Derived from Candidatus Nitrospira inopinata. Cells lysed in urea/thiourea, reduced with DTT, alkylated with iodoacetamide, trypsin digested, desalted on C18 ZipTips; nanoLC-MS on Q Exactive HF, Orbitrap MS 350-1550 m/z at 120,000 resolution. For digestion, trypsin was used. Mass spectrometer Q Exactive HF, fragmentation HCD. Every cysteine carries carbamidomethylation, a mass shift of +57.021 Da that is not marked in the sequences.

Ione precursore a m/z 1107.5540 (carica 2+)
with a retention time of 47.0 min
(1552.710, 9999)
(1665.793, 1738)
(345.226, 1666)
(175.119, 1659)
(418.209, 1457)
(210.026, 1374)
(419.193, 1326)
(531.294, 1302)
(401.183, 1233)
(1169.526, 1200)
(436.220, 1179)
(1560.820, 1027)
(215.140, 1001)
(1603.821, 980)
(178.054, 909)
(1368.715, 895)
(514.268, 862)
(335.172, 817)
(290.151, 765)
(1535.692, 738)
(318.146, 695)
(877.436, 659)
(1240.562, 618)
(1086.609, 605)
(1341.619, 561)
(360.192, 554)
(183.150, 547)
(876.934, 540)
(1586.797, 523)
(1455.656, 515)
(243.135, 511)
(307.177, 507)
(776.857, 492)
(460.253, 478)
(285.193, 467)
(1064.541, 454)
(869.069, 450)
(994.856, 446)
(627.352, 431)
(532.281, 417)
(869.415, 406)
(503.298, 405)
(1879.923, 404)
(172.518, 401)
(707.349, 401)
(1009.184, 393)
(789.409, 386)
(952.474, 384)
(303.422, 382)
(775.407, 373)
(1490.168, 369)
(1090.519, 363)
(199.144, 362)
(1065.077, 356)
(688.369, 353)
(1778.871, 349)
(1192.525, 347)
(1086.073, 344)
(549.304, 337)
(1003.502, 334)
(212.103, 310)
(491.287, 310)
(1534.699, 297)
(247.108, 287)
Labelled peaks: 175.12 -> y_1, 212.10 -> internal PN, 215.14 -> internal TI, 307.18 -> a_2, 318.15 -> b_2-NH3, 335.17 -> b_2, 345.23 -> y_3, 418.21 -> b_3-H2O, 419.19 -> b_3-NH3, 436.22 -> b_3, 460.25 -> y_4, 491.29 -> internal YTIL, 531.29 -> b_4-H2O, 532.28 -> b_4-NH3, 549.30 -> b_4, 688.37 -> y_6, 776.86 -> y_14^2+, 789.41 -> y_7, 869.42 -> b_15-NH3^2+, 952.47 -> y_8, 1169.53 -> y_10, 1240.56 -> y_11, 1341.62 -> y_12, 1455.66 -> y_13, 1534.70 -> y_14-H2O, 1535.69 -> y_14-NH3, 1552.71 -> y_14, 1665.79 -> y_15, 1778.87 -> y_16, 1879.92 -> y_17
Top hit: K(carb)YTILPNTAGCYTVEDAVR - favoured; or (carb)-KYTILPNTAGCYTVEDAVR - outside chance
Localization is not certain.
Neutral mass: 2213.093 Da